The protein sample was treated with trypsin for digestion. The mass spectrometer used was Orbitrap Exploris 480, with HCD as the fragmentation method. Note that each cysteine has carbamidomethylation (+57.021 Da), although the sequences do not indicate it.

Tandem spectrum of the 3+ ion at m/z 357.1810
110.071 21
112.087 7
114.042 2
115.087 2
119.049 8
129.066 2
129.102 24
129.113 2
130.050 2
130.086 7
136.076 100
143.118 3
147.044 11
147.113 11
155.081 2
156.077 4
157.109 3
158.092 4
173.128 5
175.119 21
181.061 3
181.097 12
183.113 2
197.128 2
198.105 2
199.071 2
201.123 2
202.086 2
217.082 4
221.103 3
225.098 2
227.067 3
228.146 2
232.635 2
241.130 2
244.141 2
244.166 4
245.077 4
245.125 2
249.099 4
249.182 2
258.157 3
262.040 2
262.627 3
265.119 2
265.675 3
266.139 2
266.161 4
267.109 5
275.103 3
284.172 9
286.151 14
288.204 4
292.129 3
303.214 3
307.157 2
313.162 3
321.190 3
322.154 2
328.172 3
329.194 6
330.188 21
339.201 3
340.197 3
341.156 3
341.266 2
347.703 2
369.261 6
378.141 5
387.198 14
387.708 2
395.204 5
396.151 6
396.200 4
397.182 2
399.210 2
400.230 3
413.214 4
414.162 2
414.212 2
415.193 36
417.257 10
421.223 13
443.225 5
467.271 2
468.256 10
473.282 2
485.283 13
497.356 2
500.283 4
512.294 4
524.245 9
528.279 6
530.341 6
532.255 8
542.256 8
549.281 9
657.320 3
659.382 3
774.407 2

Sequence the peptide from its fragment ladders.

Charge 3+ and m/z 357.1810 put the neutral mass of the precursor at 1068.521 Da.

y ladder from the C-terminus, baseline water + proton = 19.018:
y1 147.113: +128.095 = K
y2 284.172: +137.059 = H
y3 413.214: +129.042 = E
y4 542.256: +129.042 = E
Gap from the last y ion to MH+: 527.27 = residues left unassigned

Beginning at a proton (1.007), read the b ions from the N-terminus:
b2 286.151: +285.144 = maybe E + R, or V + W; order not shown
b3 415.193: +129.042 = E
b4 528.279: +113.086 = L/I
b5 657.320: +129.041 = E
Last b -> MH+ - H2O (whole peptide): 394.20 = residues left unassigned

Partial sequence: [285.144 Da]ELEEHK. L stands for leucine or isoleucine, which have the same mass.

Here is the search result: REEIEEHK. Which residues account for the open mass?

285.144: RE, 285.144 by calculation
Its calculated mass is 1068.520 Da, and the precursor gives 1068.521.

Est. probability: 99%
Labelled peaks: 415.193 b3+; 129.102 y1-H2O+; 110.071 immonium H; 387.198 a3+; 286.151 b2+; 147.113 y1+; 524.245 y4-H2O+; 284.172 y2+; 542.256 y4+; 130.086 y1-NH3+; 112.087 immonium R-NH3; 528.279 b4+; 396.151 internal-EEH; 395.204 y3-H2O+; 378.141 internal-EEH-H2O; 266.161 y2-H2O+; 500.283 a4+; 413.214 y3+; 258.157 a2+; 328.172 y5++; 262.627 y4-H2O++; 657.320 b5+; 198.105 y3-H2O++; 397.182 b3-H2O+; 129.113 a1+